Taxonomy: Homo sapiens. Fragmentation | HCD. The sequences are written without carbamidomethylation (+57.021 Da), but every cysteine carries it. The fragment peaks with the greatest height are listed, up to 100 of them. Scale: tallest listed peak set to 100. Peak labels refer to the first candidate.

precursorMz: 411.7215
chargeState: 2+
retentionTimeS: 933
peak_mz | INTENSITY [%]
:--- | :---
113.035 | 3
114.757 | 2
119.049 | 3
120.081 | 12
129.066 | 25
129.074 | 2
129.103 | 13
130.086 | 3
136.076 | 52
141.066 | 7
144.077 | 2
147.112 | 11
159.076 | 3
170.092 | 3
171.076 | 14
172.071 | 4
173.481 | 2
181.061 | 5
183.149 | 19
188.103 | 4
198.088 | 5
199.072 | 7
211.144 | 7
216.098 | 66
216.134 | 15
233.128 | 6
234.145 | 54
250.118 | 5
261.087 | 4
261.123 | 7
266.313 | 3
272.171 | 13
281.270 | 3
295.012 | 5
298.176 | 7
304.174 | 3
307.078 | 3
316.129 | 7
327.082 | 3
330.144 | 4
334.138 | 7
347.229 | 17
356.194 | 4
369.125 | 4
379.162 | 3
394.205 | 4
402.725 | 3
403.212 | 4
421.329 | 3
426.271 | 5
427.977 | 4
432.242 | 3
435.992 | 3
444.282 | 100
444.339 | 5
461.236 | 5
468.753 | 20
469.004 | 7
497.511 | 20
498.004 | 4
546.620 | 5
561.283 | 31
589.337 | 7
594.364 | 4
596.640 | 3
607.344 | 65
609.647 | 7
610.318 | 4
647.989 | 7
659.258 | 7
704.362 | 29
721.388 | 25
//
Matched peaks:
ion	m/z
y1-H2O	129.103
y1-NH3	130.086
Imm-Y	136.076
y1	147.112
internal PL-CO	183.149
a2	188.103
b2-H2O	198.088
b2-NH3	199.072
internal PL	211.144
b2	216.098
y2-H2O	216.134
internal YP-CO	233.128
y2	234.145
internal YP	261.123
internal PLS	298.176
y5 2+	304.174
y3	347.229
b3	379.162
precursor-NH3 2+	403.212
y4-H2O	426.271
y4	444.282
internal YPLS	461.236
y5-H2O	589.337
y5	607.344
y6-NH3	704.362
y6	721.388
Best candidate: TNYPLSK
Confidence in the match: near certain, 99%
Protein match: Spindle and kinetochore-associated protein 3 (SKA3, Q8IX90)
Taxon: Homo sapiens
Neutral mass: 821.428 Da
Order not shown by the fragments: none